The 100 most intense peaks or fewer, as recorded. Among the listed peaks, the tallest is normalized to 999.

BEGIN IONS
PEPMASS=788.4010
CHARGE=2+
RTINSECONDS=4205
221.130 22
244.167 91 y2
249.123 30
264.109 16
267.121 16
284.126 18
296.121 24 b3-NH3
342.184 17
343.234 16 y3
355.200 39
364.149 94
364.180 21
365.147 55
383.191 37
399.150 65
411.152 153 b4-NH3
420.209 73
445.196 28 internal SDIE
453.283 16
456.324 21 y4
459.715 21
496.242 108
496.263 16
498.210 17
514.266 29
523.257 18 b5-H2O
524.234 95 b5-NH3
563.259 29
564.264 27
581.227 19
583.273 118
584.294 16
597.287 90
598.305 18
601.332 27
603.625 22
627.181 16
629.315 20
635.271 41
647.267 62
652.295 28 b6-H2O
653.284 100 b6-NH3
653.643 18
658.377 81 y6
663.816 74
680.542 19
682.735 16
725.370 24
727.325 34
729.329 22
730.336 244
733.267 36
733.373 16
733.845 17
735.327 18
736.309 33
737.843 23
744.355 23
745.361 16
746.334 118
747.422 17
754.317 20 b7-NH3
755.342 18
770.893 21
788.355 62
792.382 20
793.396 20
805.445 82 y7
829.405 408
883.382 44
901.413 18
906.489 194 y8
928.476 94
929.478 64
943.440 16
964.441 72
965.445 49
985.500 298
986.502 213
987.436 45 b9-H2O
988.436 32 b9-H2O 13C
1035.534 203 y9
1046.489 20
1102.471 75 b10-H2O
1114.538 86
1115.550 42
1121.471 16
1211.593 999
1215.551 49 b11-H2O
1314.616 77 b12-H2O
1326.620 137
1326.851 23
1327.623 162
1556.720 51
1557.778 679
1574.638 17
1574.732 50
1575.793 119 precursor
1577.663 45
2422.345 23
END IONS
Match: QPSDIETFSDIVPK, probability 99%
Modified residues: none; Calculated monoisotopic mass: 1574.7828 Da; Share of listed intensity explained: 21%; Residues the ladder does not order: Q1-I5, S9-D10, P13-K14
Probable co-eluting peptide: TFDPEGVVFYGDTK, charge 2, m/z 787.87; its peaks: 249.123: b2, 364.149: b3, 420.209: y4, 583.273: y5, 647.267: b6, 730.336: y6, 746.334: b7, 829.405: y7, 928.476: y8, 985.500: y9, 1114.538: y10, 1211.593: y11, 1326.620: y12

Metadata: Peptides were produced with trypsin as the protease. Analysis was carried out on timsTOF Pro.